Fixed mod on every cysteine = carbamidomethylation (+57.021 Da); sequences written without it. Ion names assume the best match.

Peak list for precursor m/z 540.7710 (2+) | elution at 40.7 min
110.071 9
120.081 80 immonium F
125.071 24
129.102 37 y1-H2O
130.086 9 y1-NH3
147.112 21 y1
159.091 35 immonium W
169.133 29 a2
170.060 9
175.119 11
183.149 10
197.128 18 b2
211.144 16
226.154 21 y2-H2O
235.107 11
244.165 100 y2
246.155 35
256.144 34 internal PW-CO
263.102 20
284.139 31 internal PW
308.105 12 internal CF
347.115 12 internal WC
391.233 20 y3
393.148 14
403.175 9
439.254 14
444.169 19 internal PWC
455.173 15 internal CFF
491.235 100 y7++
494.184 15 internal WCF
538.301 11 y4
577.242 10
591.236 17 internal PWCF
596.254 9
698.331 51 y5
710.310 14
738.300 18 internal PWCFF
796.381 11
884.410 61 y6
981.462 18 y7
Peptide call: VPWCFFPK (very high)
Modified residues: only the fixed ones
Theoretical neutral mass: 1079.5263 Da
Matched intensity: 78%
Bonds covered: 7 of 7
Protein's organism: Homo sapiens
Measured neutral mass: 1079.527 Da
Order taken from the database: none

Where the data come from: Origin (species): Homo sapiens. Conditions of this sample: material: urine; clinical group: healthy; extract: protein fraction (ultrafiltration retentate, digested); fraction: fraction 6; method: LC-MS/MS, Q Exactive. Precursors were fragmented using HCD.